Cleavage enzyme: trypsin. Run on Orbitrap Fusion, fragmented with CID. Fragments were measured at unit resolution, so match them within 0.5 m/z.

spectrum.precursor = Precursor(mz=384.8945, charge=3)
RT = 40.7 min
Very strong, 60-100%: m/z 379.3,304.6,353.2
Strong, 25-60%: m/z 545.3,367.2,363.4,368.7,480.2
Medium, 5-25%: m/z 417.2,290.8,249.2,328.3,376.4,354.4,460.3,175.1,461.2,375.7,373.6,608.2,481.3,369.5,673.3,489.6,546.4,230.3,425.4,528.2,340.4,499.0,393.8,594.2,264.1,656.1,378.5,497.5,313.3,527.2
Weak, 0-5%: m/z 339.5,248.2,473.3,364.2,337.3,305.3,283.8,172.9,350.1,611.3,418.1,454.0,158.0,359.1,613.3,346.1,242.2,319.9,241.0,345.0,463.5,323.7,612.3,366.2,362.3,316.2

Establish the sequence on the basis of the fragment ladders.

Precursor (3+) at m/z 384.8945: neutral mass 1151.662 Da.

y ladder as read from the C-terminus, with water plus a proton (19.018) as the base:
y1 175.1: +156.1 = R
y3 417.2: +242.1 = a gap consistent with E + L/I, or N + Q
y4 545.3: +128.1 = Q
y5 673.3: +128.0 = Q
MH+ exceeds the last y ion by 479.4, corresponding to a gap consistent with H + L/I, or S + Y, after taking off the terminal +229.16

b-ion series, N-terminus onward, starting at 1.007 (a proton):
b1 367.2: +366.2 = H with the terminal +229.16
b2 480.2: +113.0 = L/I
b3 608.2: +128.0 = Q

Sequence with mass gaps: (tmt)-HLQQ[242.1]R. Mass does not tell L from I, so L stands for either.

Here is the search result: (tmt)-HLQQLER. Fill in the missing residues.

LE accounts for the 242.1 gap (calc. 242.127).
The peptide's calculated mass is 1151.661 Da.

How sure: high, 99%
Annotated peaks: 175.1 (y(1)), 304.6 (b(3)^2), 328.3 (y(5)-18^2), 367.2 (b(1)), 368.7 (b(4)^2), 379.3 (p-18^3), 417.2 (y(3)), 418.1 (y(3)+i), 480.2 (b(2)), 481.3 (b(2)+i), 545.3 (y(4)), 546.4 (y(4)+i), 608.2 (b(3)), 673.3 (y(5))